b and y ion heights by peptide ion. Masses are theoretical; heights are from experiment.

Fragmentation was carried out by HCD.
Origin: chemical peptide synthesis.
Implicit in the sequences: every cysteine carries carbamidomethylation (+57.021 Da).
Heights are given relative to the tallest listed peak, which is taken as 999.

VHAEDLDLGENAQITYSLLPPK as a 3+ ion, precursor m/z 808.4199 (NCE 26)
147.113 (int. 40) <y_1>
237.135 (int. 80) <b_2>
244.166 (int. 100) <y_2>
308.172 (int. 10) <b_3>
341.218 (int. 999) <y_3>
437.214 (int. 10) <b_4>
447.222 (int. 40) <b_8^2>
454.302 (int. 70) <y_4>
475.733 (int. 10) <b_9^2>
540.254 (int. 30) <b_10^2>
552.241 (int. 20) <b_5>
597.275 (int. 70) <b_11^2>
632.794 (int. 210) <b_12^2>
654.419 (int. 70) <y_6>
665.325 (int. 60) <b_6>
696.823 (int. 80) <b_13^2>
753.365 (int. 90) <b_14^2>
780.352 (int. 190) <b_7>
803.889 (int. 60) <b_15^2>
817.482 (int. 110) <y_7>
885.421 (int. 10) <b_16^2>
893.436 (int. 170) <b_8>
918.529 (int. 300) <y_8>
928.937 (int. 50) <b_17^2>
950.458 (int. 90) <b_9>
985.479 (int. 20) <b_18^2>
1031.614 (int. 260) <y_9>
1079.500 (int. 130) <b_10>
1090.547 (int. 20) <b_20^2>
1159.672 (int. 120) <y_10>
1193.543 (int. 50) <b_11>
1230.709 (int. 30) <y_11>
1264.580 (int. 80) <b_12>
1344.752 (int. 20) <y_12>
1392.639 (int. 70) <b_13>
1505.723 (int. 40) <b_14>
1530.816 (int. 10) <y_14>

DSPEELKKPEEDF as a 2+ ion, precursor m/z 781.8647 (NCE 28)
166.086 (int. 50) <y_1>
203.066 (int. 60) <b_2>
281.113 (int. 30) <y_2>
429.162 (int. 90) <b_4>
558.204 (int. 90) <b_5>
632.309 (int. 40) <y_10^2>
636.251 (int. 250) <y_5>
641.812 (int. 70) <b_11^2>
671.288 (int. 70) <b_6>
680.835 (int. 999) <y_11^2>
699.325 (int. 270) <b_12^2>
724.351 (int. 370) <y_12^2>
764.346 (int. 290) <y_6>
892.441 (int. 180) <y_7>
927.478 (int. 90) <b_8>
1005.525 (int. 80) <y_8>
1134.568 (int. 60) <y_9>
1263.610 (int. 50) <y_10>

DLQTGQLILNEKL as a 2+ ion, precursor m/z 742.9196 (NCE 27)
132.102 (int. 31) <y_1>
229.118 (int. 510) <b_2>
260.197 (int. 427) <y_2>
357.177 (int. 572) <b_3>
389.239 (int. 219) <y_3>
458.225 (int. 312) <b_4>
503.282 (int. 801) <y_4>
515.246 (int. 83) <b_5>
564.835 (int. 10) <y_10^2>
616.366 (int. 999) <y_5>
628.864 (int. 239) <y_11^2>
643.305 (int. 146) <b_6>
729.451 (int. 458) <y_6>
756.389 (int. 323) <b_7>
842.535 (int. 343) <y_7>
869.473 (int. 219) <b_8>
970.593 (int. 146) <y_8>
982.557 (int. 73) <b_9>
1027.615 (int. 624) <y_9>
1096.600 (int. 10) <b_10>
1128.662 (int. 780) <y_10>
1225.642 (int. 42) <b_11>
1256.721 (int. 104) <y_11>

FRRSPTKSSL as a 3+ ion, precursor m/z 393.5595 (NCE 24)
132.102 (int. 389) <y_1>
219.134 (int. 222) <y_2>
230.643 (int. 111) <b_3^2>
274.159 (int. 166) <b_4^2>
437.256 (int. 444) <b_7^2>
480.772 (int. 278) <b_8^2>
524.288 (int. 999) <b_9^2>
632.361 (int. 166) <y_6>

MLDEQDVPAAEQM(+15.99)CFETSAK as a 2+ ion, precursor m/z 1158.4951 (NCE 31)
147.113 (int. 30) <y_1>
245.132 (int. 100) <b_2>
305.182 (int. 80) <y_3>
360.159 (int. 220) <b_3>
406.230 (int. 100) <y_4>
489.201 (int. 110) <b_4>
535.272 (int. 50) <y_5>
617.260 (int. 100) <b_5>
682.341 (int. 60) <y_6>
732.287 (int. 300) <b_6>
743.321 (int. 90) <y_13^2>
831.355 (int. 70) <b_7>
842.371 (int. 120) <y_7>
989.407 (int. 80) <y_8>
1036.433 (int. 20) <y_18^2>
1117.465 (int. 80) <y_9>
1246.508 (int. 60) <y_10>
1317.545 (int. 90) <y_11>
1388.582 (int. 50) <y_12>
1485.635 (int. 999) <y_13>
1584.703 (int. 50) <y_14>
1699.730 (int. 60) <y_15>

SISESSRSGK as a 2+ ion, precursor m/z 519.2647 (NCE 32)
147.113 (int. 40) <y_1>
201.123 (int. 150) <b_2>
288.155 (int. 30) <b_3>
291.166 (int. 10) <y_3>
311.169 (int. 10) <y_6^2>
419.207 (int. 200) <y_8^2>
475.749 (int. 30) <y_9^2>
534.299 (int. 50) <y_5>
621.331 (int. 220) <y_6>
750.374 (int. 140) <y_7>
837.406 (int. 999) <y_8>
891.417 (int. 20) <b_9>

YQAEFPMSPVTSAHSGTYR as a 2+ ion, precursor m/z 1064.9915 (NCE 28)
175.119 (int. 40) <y_1>
292.129 (int. 500) <b_2>
363.166 (int. 300) <b_3>
492.209 (int. 350) <b_4>
496.251 (int. 50) <y_4>
583.283 (int. 150) <y_5>
639.277 (int. 370) <b_5>
720.342 (int. 150) <y_6>
745.856 (int. 500) <y_14^2>
791.379 (int. 100) <y_7>
819.391 (int. 440) <y_15^2>
867.371 (int. 60) <b_7>
878.411 (int. 60) <y_8>
883.912 (int. 60) <y_16^2>
919.431 (int. 270) <y_17^2>
954.403 (int. 170) <b_8>
979.459 (int. 140) <y_9>
1175.580 (int. 619) <y_11>
1262.612 (int. 290) <y_12>
1490.706 (int. 999) <y_14>
1637.774 (int. 110) <y_15>

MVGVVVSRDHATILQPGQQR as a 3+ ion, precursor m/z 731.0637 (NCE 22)
231.116 (int. 111) <b_2>
576.303 (int. 222) <b_11^2>
585.310 (int. 777) <y_5>
626.827 (int. 333) <b_12^2>
683.369 (int. 333) <b_13^2>
713.369 (int. 333) <y_6>
739.911 (int. 444) <b_14^2>
803.940 (int. 999) <b_15^2>
826.453 (int. 333) <y_7>
853.458 (int. 333) <y_15^2>
902.992 (int. 444) <y_16^2>
981.037 (int. 666) <y_18^2>
1040.585 (int. 111) <y_9>

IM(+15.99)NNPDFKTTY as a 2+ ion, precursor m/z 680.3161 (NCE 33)
182.081 (int. 569) <y_1>
261.127 (int. 979) <b_2>
283.129 (int. 519) <y_2>
375.170 (int. 300) <b_3>
384.177 (int. 80) <y_3>
436.213 (int. 120) <y_7^2>
489.213 (int. 370) <b_4>
512.271 (int. 539) <y_4>
539.255 (int. 30) <b_9^2>
550.256 (int. 30) <y_9^2>
623.774 (int. 30) <y_10^2>
659.340 (int. 420) <y_5>
701.292 (int. 70) <b_6>
774.367 (int. 110) <y_6>
848.361 (int. 90) <b_7>
871.420 (int. 999) <y_7>
976.456 (int. 40) <b_8>
985.463 (int. 120) <y_8>
1077.503 (int. 70) <b_9>
1099.505 (int. 290) <y_9>
1246.541 (int. 60) <y_10>

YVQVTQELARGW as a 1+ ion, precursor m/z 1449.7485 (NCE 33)
262.119 (int. 40) <y_2>
263.139 (int. 200) <b_2>
391.198 (int. 999) <b_3>
418.220 (int. 180) <y_3>
489.257 (int. 170) <y_4>
490.266 (int. 290) <b_4>
591.314 (int. 210) <b_5>
602.341 (int. 559) <y_5>
719.372 (int. 100) <b_6>
731.383 (int. 110) <y_6>
848.415 (int. 310) <b_7>
859.442 (int. 120) <y_7>
960.490 (int. 100) <y_8>
961.499 (int. 140) <b_8>
1032.536 (int. 100) <b_9>
1059.558 (int. 70) <y_9>
1187.617 (int. 30) <y_10>
1188.637 (int. 470) <b_10>
1245.659 (int. 110) <b_11>
1286.685 (int. 30) <y_11>